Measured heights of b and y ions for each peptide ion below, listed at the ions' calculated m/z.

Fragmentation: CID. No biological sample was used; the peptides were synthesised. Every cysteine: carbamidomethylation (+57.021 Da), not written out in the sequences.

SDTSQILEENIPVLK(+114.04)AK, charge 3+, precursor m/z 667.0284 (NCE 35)
  1230.585;8 b11+
  1117.501;13 b10+
  1003.458;2 b9+
  996.620;2 y8+
  956.523;5 y16++
  899.009;39 y15++
  891.468;4 b15++
  882.577;6 y7+
  874.415;6 b8+
  848.486;27 y14++
  804.970;10 y13++
  769.493;100 y6+
  745.373;7 b7+
  740.940;24 y12++
  684.398;21 y11++
  672.440;3 y5+
  632.289;13 b6+
  627.856;11 y10++
  573.372;15 y4+
  563.335;11 y9++
  519.205;5 b5+
  498.814;2 y8++
  460.288;9 y3+
  441.792;3 y7++
  391.146;1 b4+
  385.250;46 y6++
  304.114;3 b3+
  218.150;2 y2+
  203.066;2 b2+

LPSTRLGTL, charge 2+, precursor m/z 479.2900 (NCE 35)
  844.489;7 y8+
  826.478;2 b8+
  747.436;24 y7+
  725.430;2 b7+
  668.409;2 b6+
  660.404;3 y6+
  559.356;2 y5+
  555.325;3 b5+
  422.748;100 y8++
  413.743;12 b8++
  399.224;2 b4+
  374.222;3 y7++
  233.150;1 y2+
  211.144;7 b2+

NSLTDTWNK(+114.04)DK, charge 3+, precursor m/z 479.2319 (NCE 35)
  804.400;3 y5+
  661.323;41 y10++
  645.291;6 b10++
  632.289;6 b6+
  618.321;100 y4+
  617.807;76 y9++
  587.778;9 b9++
  561.265;80 y8++
  531.241;5 b5+
  510.741;7 y7++
  504.278;19 y3+
  453.227;34 y6++
  416.214;3 b4+
  402.704;10 y5++
  315.166;12 b3+
  309.664;9 y4++
  262.140;13 y2+
  252.642;2 y3++
  202.082;13 b2+
  147.113;2 y1+

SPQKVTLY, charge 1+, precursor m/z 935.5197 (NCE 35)
  754.446;100 b7+
  751.435;4 y6+
  641.362;13 b6+
  623.376;12 y5+
  540.314;22 b5+
  441.246;8 b4+

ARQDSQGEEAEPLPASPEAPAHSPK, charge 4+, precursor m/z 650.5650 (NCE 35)
  1201.508;3 b11+
  1072.465;1 b10+
  1001.428;2 b9+
  872.386;2 b8+
  864.434;4 y17++
  799.912;9 y16++
  764.394;11 y15++
  706.326;3 b13++
  699.872;100 y14++
  686.322;2 b6+
  638.646;1 y19+++
  601.258;54 b11++
  594.804;13 y12++
  536.736;6 b10++
  510.759;1 y10++
  501.218;6 b9++
  467.243;16 y9++
  436.696;2 b8++

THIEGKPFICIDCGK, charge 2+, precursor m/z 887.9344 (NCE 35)
  1628.756;3 b14+
  1536.755;11 y13+
  1423.671;17 y12+
  1411.704;17 b12+
  1296.677;9 b11+
  1294.628;30 y11+
  1237.607;7 y10+
  1183.593;5 b10+
  1109.512;100 y9+
  1023.562;10 b9+
  910.478;3 b8+
  865.391;58 y7+
  837.411;7 y14++
  814.882;8 b14++
  786.371;7 b13++
  768.881;15 y13++
  763.410;4 b7+
  752.307;22 y6+
  712.339;2 y12++
  706.356;4 b12++
  666.357;27 b6+
  648.842;6 b11++
  647.818;4 y11++
  592.276;7 y5+
  555.260;4 y9++
  538.262;11 b5+
  512.285;5 b9++
  506.733;2 y8++
  481.241;12 b4+
  479.192;6 y4+
  455.743;3 b8++
  433.199;1 y7++
  382.208;3 b7++
  364.165;22 y3+
  352.198;20 b3+

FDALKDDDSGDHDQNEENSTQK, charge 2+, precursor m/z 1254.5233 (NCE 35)
  1933.728;16 y17+
  1931.753;7 b17+
  1818.701;20 y16+
  1802.710;8 b16+
  1703.674;22 y15+
  1673.667;8 b15+
  1588.647;88 y14+
  1559.625;14 b14+
  1501.615;10 y13+
  1444.594;8 y12+
  1431.566;48 b13+
  1329.567;100 y11+
  1316.539;12 b12+
  1192.508;34 y10+
  1181.471;34 b21++
  1179.480;84 b11+
  1123.476;91 y20++
  1117.441;5 b20++
  1087.957;10 y19++
  1077.481;43 y9+
  1064.453;5 b10+
  1031.415;14 y18++
  1023.401;7 b18++
  1007.432;5 b9+
  967.368;5 y17++
  949.422;16 y8+
  920.400;61 b8+
  909.854;3 y16++
  901.859;2 b16++
  852.341;1 y15++
  835.379;9 y7+
  805.373;30 b7+
  780.316;1 b14++
  706.337;12 y6+
  690.346;17 b6+
  665.287;2 y11++
  658.773;9 b12++
  577.294;13 y5+
  463.251;6 y4+
  447.224;4 b4+
  376.219;3 y3+

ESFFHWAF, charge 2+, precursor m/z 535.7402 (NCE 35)
  905.394;82 b7+
  854.398;12 y6+
  834.357;6 b6+
  707.330;24 y5+
  648.278;3 b5+
  560.262;24 y4+
  511.219;6 b4+
  471.219;6 y7++
  453.201;62 b7++
  427.703;15 y6++
  423.203;21 y3+
  417.682;6 b6++
  280.634;6 y4++
  237.123;15 y2+
  217.082;6 b2+
  166.086;100 y1+

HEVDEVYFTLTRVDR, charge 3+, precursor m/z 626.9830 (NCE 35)
  1019.447;2 b8+
  1007.563;1 y8+
  872.378;17 b7+
  871.441;65 y14++
  860.495;1 y7+
  852.915;23 b14++
  806.920;100 y13++
  795.402;1 b13++
  759.447;2 y6+
  757.386;22 y12++
  745.867;2 b12++
  709.315;4 b6+
  699.872;19 y11++
  667.817;4 b11++
  646.363;2 y5+
  635.351;7 y10++
  610.247;12 b5+
  585.817;6 y9++
  560.751;4 b9++
  545.315;2 y4+
  510.227;2 b8++
  504.285;3 y8++
  481.204;4 b4+
  389.214;1 y3+
  366.177;3 b3+
  355.161;2 b6++
  267.109;9 b2+

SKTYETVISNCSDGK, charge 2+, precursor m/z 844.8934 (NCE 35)
  1542.674;6 b14+
  1485.653;25 b13+
  1473.653;33 y13+
  1372.605;27 y12+
  1370.626;4 b12+
  1283.594;6 b11+
  1209.542;25 y11+
  1123.563;8 b10+
  1080.499;51 y10+
  1009.520;14 b9+
  979.451;33 y9+
  922.488;45 b8+
  880.383;80 y8+
  809.404;78 b7+
  801.377;31 y14++
  771.841;16 b14++
  767.299;100 y7+
  743.330;12 b13++
  737.330;29 y13++
  710.336;14 b6+
  686.806;2 y12++
  685.816;8 b12++
  680.267;33 y6+
  642.300;6 b11++
  609.288;14 b5+
  605.274;4 y11++
  566.224;12 y5+
  562.285;4 b10++
  540.753;2 y10++
  505.264;4 b9++
  490.229;2 y9++
  480.245;6 b4+
  406.193;4 y4+
  319.161;4 y3+
  317.182;4 b3+

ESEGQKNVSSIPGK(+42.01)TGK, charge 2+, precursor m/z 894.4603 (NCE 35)
  1584.786;1 b15+
  1483.739;2 b14+
  1257.716;5 y12+
  1159.559;27 b11+
  1129.621;16 y11+
  1046.475;2 b10+
  1015.578;10 y10+
  959.443;2 b9+
  916.510;19 y9+
  872.411;11 b8+
  829.939;19 y16++
  829.478;12 y8+
  786.423;2 y15++
  773.342;1 b7+
  742.446;9 y7+
  721.902;11 y14++
  693.391;1 y13++
  659.299;2 b6+
  629.362;100 y6+
  532.309;3 y5+
  531.205;1 b5+
  475.287;1 y4+
  305.182;3 y3+

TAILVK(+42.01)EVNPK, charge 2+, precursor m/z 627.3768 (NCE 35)
  1107.641;4 b10+
  1081.662;3 y9+
  1010.588;53 b9+
  968.578;26 y8+
  896.545;88 b8+
  855.493;31 y7+
  797.477;11 b7+
  756.425;48 y6+
  668.434;15 b6+
  586.320;25 y5+
  541.334;23 y9++
  498.329;25 b5+
  484.792;11 y8++
  457.277;13 y4+
  428.250;2 y7++
  399.260;16 b4+
  358.208;100 y3+
  286.176;14 b3+
  244.166;37 y2+